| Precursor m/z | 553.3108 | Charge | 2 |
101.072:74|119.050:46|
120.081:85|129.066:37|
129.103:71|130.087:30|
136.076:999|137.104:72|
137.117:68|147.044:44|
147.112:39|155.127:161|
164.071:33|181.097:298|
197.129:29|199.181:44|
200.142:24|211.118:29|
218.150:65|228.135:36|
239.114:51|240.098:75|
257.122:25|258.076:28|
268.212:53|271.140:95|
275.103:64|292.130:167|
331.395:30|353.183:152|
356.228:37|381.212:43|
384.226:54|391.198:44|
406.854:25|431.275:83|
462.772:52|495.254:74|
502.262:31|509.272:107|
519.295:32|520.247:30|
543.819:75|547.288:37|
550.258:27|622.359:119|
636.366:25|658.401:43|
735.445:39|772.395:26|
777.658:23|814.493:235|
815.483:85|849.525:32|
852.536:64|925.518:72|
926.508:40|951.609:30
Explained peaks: 155.127 -> y1, 268.212 -> y2, 431.275 -> y3, 658.401 -> y5, 814.493 -> y7, 292.130 -> b2, 137.117 -> y1-H2O, 925.518 -> y8-NH3, 275.103 -> b2-NH3, 228.135 -> int. NL, 271.140 -> int. GVN, 384.226 -> int. GVNL, 391.198 -> int. NLY, 101.072 -> Q immonium, 136.076 -> Y immonium
Peptide: YQGVNLYIK[Label:13C(6)15N(2)] (prob. 99%)
Modifications: a heavy SILAC label on K9; Theoretical neutral mass: 1104.6059 Da; Bonds covered: 5 of 8; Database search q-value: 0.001; Protein match: Polyadenylate-binding protein 4 (PABPC4, Q13310); Precursor neutral mass: 1104.607 Da; Order taken from the database: Y1-Q2, G3-V4, N5-L6

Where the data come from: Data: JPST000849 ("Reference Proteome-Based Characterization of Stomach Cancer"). Organism of origin: Homo sapiens. Gastric cancer cell lysates mixed with a heavy SILAC-labelled reference proteome, digested, peptides fractionated, and fractions analysed by LC-MS/MS on a Q Exactive. Conditions of this sample: strain: MKN-45; material: cells; health: stomach cancer; fraction: fraction 7. Protein digestion was performed with trypsin. Setup: Q Exactive, HCD.